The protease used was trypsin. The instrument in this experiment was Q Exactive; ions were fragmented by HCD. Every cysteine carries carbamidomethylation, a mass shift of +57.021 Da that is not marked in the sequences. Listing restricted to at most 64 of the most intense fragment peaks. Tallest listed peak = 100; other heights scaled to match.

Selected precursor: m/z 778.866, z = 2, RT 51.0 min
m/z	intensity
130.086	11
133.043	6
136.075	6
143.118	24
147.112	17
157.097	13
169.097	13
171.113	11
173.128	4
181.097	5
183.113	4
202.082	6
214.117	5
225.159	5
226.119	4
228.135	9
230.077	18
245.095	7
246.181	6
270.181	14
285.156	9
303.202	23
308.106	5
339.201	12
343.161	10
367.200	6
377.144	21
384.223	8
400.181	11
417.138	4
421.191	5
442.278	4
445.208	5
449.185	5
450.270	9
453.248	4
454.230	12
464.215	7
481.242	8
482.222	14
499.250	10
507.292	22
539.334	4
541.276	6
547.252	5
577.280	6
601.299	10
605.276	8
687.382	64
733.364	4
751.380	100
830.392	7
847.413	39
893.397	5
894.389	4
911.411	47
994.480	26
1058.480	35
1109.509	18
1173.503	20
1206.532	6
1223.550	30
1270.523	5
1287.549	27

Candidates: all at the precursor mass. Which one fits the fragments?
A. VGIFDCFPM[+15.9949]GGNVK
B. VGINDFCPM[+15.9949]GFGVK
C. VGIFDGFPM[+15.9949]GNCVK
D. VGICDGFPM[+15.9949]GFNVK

B
Matched b and y ion counts: 5 for A, 14 for B, 6 for C and 6 for D.

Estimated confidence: 99%
Annotation: 130.086 [y1-NH3] | 133.043 [imm C(cam)] | 143.118 [int GI-CO] | 147.112 [y1] | 157.097 [b2] | 171.113 [int GI] | 202.082 [int ND-CO] | 228.135 [int IN] | 230.077 [int ND] | 245.095 [int PM[+15.9949]] | 246.181 [y2] | 270.181 [b3] | 285.156 [int GIN] | 303.202 [y3] | 308.106 [int FC] | 343.161 [int IND] | 367.200 [b4-NH3] | 377.144 [int NDF] | 384.223 [b4] | 400.181 [int GIND] | 449.185 [int PM[+15.9949]GF] | 450.270 [y4] | 481.242 [b5-H2O] | 482.222 [b5-NH3] | 499.250 [b5] | 507.292 [y5] | 605.276 [int PM[+15.9949]GFGV] | 687.382 [y7-CH4SO] | 751.380 [y7] | 847.413 [y8-CH4SO] | 894.389 [y8-NH3] | 911.411 [y8] | 994.480 [y9-CH4SO] | 1058.480 [y9] | 1109.509 [y10-CH4SO] | 1173.503 [y10] | 1223.550 [y11-CH4SO] | 1270.523 [y11-NH3] | 1287.549 [y11]